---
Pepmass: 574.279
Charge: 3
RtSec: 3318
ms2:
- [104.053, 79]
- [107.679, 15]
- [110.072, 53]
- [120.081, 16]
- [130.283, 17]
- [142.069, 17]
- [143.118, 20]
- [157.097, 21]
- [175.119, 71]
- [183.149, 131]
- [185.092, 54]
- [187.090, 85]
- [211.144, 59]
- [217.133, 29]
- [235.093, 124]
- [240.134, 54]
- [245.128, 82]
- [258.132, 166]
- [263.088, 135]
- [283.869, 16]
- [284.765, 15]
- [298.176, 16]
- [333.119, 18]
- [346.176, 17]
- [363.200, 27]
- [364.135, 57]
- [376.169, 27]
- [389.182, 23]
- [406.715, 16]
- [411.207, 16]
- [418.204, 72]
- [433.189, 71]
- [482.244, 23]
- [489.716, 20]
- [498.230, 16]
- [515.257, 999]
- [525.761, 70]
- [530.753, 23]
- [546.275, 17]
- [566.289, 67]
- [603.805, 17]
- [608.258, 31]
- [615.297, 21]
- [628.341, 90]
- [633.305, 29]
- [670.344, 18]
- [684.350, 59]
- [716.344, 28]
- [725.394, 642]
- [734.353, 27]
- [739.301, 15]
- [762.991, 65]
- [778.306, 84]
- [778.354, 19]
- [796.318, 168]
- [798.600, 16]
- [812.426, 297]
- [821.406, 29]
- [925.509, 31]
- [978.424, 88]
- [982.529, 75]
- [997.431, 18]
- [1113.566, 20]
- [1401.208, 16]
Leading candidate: MMTPFMGISPLPGGER
P(correct): 0.99
Theoretical neutral mass: 1719.8147 Da | Matched intensity: 82% | Protein match: Autism susceptibility gene 2 protein (AUTS2, Q8WXX7) | Protein positions: 1045-1060 | Precursor neutral mass: 1719.815 Da | Order taken from the database: P4-F5, G13-E15
Fragment ions: 175.12 -> y(1) | 418.20 -> y(4) | 515.26 -> y(5) | 258.13 -> y(5)++ | 628.34 -> y(6) | 725.39 -> y(7) | 363.20 -> y(7)++ | 812.43 -> y(8) | 406.72 -> y(8)++ | 925.51 -> y(9) | 982.53 -> y(10) | 1113.57 -> y(11) | 263.09 -> b(2) | 364.14 -> b(3) | 608.26 -> b(5) | 739.30 -> b(6) | 796.32 -> b(7) | 498.23 -> y(5)-NH3 | 670.34 -> y(13)-H2O++ | 778.31 -> b(7)-H2O | 978.42 -> b(9)-H2O | 235.09 -> a(2) | 157.10 -> internal-SP-CO | 183.15 -> internal-PL-CO | 185.09 -> internal-SP | 211.14 -> internal-PL | 217.13 -> internal-PF-CO | 245.13 -> internal-PF | 298.18 -> internal-ISP | 346.18 -> internal-TPF | 376.17 -> internal-PFM | 389.18 -> internal-MGIS | 433.19 -> internal-PFMG | 546.28 -> internal-PFMGI | 633.31 -> internal-PFMGIS | 104.05 -> immonium M | 120.08 -> immonium F

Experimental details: organism=Homo sapiens. Recorded for this sample: strain: U2OS; material: cells; extract: SUMO-modified peptides enriched; method: Q Exactive HF, fractionated; fraction: fraction 6. The proteins had been digested by trypsin. Fragmentation method: HCD.